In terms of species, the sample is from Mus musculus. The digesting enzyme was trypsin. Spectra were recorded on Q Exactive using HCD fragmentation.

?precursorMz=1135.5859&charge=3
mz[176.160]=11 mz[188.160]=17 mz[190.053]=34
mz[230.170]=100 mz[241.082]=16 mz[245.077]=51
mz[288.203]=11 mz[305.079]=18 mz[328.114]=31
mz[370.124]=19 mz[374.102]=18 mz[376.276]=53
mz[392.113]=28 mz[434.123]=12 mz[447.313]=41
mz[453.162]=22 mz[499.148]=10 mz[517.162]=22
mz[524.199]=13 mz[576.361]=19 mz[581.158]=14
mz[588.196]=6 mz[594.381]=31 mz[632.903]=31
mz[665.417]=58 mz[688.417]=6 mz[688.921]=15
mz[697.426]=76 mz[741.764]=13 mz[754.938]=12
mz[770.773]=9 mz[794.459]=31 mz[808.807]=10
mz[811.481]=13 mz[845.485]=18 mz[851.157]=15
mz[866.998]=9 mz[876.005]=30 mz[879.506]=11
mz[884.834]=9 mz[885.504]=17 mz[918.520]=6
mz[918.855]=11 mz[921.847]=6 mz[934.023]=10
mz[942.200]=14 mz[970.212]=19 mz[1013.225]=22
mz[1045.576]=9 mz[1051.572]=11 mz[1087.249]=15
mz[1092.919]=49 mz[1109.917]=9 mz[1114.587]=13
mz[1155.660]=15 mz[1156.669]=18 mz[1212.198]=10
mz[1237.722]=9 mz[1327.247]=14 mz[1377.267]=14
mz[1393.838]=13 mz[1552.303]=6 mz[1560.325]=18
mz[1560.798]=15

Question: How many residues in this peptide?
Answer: Residues: 23.

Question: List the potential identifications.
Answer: [+42.0106]-M[+15.9949]DEM[+15.9949]ATTQISK[+229.1629]DELDELK[+229.1629]EAFAK[+229.1629] (0.99)

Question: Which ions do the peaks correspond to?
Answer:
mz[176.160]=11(none) mz[188.160]=17(none) mz[190.053]=34(b1)
mz[230.170]=100(whole tag) mz[241.082]=16(b2-CH4SO) mz[245.077]=51(int(DE))
mz[288.203]=11(none) mz[305.079]=18(b2) mz[328.114]=31(none)
mz[370.124]=19(b3-CH4SO) mz[374.102]=18(int(DEM[+15.9949]-H2O)) mz[376.276]=53(y1)
mz[392.113]=28(int(DEM[+15.9949])) mz[434.123]=12(b3) mz[447.313]=41(y2)
mz[453.162]=22(none) mz[499.148]=10(none) mz[517.162]=22(b4-CH4SO)
mz[524.199]=13(none) mz[576.361]=19(y6++) mz[581.158]=14(b4)
mz[588.196]=6(b5-CH4SO) mz[594.381]=31(y3) mz[632.903]=31(y7++)
mz[665.417]=58(y4) mz[688.417]=6(y8-H2O++) mz[688.921]=15(none)
mz[697.426]=76(y8++) mz[741.764]=13(none) mz[754.938]=12(y9++)
mz[770.773]=9(none) mz[794.459]=31(y5) mz[808.807]=10(none)
mz[811.481]=13(y10++) mz[845.485]=18(none) mz[851.157]=15(none)
mz[866.998]=9(y11-H2O++) mz[876.005]=30(y11++) mz[879.506]=11(none)
mz[884.834]=9(none) mz[885.504]=17(none) mz[918.520]=6(none)
mz[918.855]=11(none) mz[921.847]=6(none) mz[934.023]=10(none)
mz[942.200]=14(none) mz[970.212]=19(none) mz[1013.225]=22(none)
mz[1045.576]=9(none) mz[1051.572]=11(none) mz[1087.249]=15(none)
mz[1092.919]=49(none) mz[1109.917]=9(none) mz[1114.587]=13(none)
mz[1155.660]=15(y14++) mz[1156.669]=18(none) mz[1212.198]=10(y15++)
mz[1237.722]=9(none) mz[1327.247]=14(none) mz[1377.267]=14(y18++)
mz[1393.838]=13(y8) mz[1552.303]=6(none) mz[1560.325]=18(none)
mz[1560.798]=15(none)

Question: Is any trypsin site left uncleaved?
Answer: Yes, 2: after K11 and K18.

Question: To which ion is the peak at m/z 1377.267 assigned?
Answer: m/z 1377.267 is labelled y18++, which refers to the last 18 residues (TTQISKDELDELKEAFAK), charge 2+.

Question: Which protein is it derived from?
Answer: Plastin-3 (Pls3, Q99K51), residues 1 to 23.